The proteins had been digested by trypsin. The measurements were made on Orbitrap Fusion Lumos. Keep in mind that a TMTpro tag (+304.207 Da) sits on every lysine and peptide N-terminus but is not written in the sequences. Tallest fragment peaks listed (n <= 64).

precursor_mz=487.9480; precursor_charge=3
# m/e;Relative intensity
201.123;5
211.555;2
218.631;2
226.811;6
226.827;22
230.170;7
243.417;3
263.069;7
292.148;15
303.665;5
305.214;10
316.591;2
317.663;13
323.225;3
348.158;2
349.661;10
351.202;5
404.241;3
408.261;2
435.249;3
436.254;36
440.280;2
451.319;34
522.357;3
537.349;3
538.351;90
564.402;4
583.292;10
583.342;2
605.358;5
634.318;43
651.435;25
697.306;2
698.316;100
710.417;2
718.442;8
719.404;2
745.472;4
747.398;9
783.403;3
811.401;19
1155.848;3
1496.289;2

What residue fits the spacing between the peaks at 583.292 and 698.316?
gap=115.024; residue=aspartate (D); residue mass=115.027

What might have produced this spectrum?
MM[+15.9949]DLISK (confidence 0.98)

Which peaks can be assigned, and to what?
201.123 internal-IS, 263.069 internal-M[+15.9949]D, 305.214 whole tag, 408.261 a1, 436.254 b1, 440.280 y5++, 451.319 y1, 538.351 y2, 583.292 b2, 634.318 b3-CH4SO, 651.435 y3, 698.316 b3, 747.398 b4-CH4SO, 783.403 a4, 811.401 b4

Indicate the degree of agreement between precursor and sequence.
The expected m/z is 487.9482, making the error -0.4 ppm.

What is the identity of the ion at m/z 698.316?
The m/z 698.316 peak is b3, meaning the first 3 residues (MMD), charge 1+.

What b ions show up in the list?
b1, b2, b3 and b4.